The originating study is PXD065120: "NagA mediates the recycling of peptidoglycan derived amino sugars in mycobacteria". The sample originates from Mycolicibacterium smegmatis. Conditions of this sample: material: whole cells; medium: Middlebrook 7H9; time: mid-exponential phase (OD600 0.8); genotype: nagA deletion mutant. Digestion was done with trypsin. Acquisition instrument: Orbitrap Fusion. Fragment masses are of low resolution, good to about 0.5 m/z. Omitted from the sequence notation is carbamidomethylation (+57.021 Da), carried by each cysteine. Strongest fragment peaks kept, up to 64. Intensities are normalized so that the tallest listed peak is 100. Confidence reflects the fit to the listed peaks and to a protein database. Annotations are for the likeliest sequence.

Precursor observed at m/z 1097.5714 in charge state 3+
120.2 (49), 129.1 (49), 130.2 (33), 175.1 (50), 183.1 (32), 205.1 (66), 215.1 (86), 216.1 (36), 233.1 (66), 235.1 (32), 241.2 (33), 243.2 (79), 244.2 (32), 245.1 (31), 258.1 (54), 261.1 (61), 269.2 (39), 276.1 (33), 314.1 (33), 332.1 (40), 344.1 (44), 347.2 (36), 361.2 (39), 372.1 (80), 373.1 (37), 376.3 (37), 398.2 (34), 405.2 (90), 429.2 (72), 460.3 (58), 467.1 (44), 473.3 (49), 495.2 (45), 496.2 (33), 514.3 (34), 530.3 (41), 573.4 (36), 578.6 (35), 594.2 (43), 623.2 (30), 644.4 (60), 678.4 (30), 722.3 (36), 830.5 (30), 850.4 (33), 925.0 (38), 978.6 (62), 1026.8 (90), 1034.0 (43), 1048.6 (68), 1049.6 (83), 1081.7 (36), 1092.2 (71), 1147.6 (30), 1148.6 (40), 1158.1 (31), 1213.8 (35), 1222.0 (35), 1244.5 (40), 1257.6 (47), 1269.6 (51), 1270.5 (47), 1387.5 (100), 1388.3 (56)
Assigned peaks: 175.1: y1, 276.1: y2, 347.2: y3, 460.3: y4, 573.4: y5, 644.4: y6, 830.5: y7, 1048.6: y9, 1147.6: y10, 1026.8: y19++, 1257.6: y23++, 1387.5: y25++, 243.2: b2, 215.1: a2, 120.2: imm. F
Candidates:
#1 ELFGAPYAYVQPHSGIDANLVAFWAILATR, 90%
Mass error: -0.0 ppm | Intensity explained: 28% | Protein's organism: Mycolicibacterium smegmatis | Order not shown by the fragments: E1-L2, F3-A5, P6-Y7, A8-Q11, P12-L20, A22-F23